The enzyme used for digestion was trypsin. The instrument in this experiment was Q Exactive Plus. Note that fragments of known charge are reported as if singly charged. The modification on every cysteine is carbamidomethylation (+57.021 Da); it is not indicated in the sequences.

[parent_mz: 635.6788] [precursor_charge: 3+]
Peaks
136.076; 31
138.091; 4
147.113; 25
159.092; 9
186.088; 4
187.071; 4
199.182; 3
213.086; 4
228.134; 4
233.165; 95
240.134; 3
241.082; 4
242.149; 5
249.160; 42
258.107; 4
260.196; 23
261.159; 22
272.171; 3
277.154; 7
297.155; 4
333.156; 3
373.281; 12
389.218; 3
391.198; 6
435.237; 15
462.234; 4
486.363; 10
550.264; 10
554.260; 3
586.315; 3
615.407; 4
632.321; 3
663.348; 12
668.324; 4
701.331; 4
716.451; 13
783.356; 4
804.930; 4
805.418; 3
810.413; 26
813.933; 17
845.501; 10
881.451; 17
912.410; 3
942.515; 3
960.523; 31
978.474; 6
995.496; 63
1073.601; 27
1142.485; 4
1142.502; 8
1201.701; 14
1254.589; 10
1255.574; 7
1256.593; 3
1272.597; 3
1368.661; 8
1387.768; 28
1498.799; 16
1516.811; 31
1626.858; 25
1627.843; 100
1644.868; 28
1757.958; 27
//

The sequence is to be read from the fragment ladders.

The precursor has m/z 635.6788 and charge 3+, which gives a neutral mass of 1904.015 Da.

y ions read from the C-terminal end; the starting point is water plus a proton (19.018):
y1 147.113: +128.095 = K
y2 260.196: +113.083 = L/I
y3 373.281: +113.085 = L/I
y4 486.363: +113.082 = L/I
y5 615.407: +129.044 = E
y6 716.451: +101.044 = T
y7 845.501: +129.050 = E
y8 960.523: +115.022 = D
y9 1073.601: +113.078 = L/I
y10 1201.701: +128.100 = K
y ion 1387.768: +186.067 = possibly W, or A + D, or E + G
y ion 1516.811: +129.043 = E
y ion 1644.868: +128.057 = Q
y ion 1757.958: +113.090 = L/I
From the final y ion to the full peptide (MH+): 147.06 = F

b series, read from the N-terminus, starting from a proton (1.007):
b2 261.159: +260.152 = possibly F + L/I
b3 389.218: +128.059 = Q

Sequence with mass gaps: FLQE[gap 186.067]KLDETELLLK. I and L are not distinguished.

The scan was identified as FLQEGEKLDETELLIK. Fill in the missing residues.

186.067 = GE (calculated 186.064)
Calculated mass 1904.014 Da; observed 1904.015 Da.

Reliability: high
Fragment annotation: 233.165 = a2; 960.523 = y8; 1516.811 = y13; 1644.868 = y14; 1387.768 = y12; 1757.958 = y15; 1073.601 = y9; 1626.858 = y14-H2O; 147.113 = y1; 260.196 = y2; 261.159 = b2; 813.933 = y14-H2O++; 1498.799 = y13-H2O; 1201.701 = y10; 716.451 = y6; 373.281 = y3; 845.501 = y7; 486.363 = y4; 242.149 = int. LQ; 615.407 = y5; 701.331 = b12-H2O++; 187.071 = int. EG; 258.107 = int. QE; 389.218 = b3; 1272.597 = b11-H2O; 942.515 = y8-H2O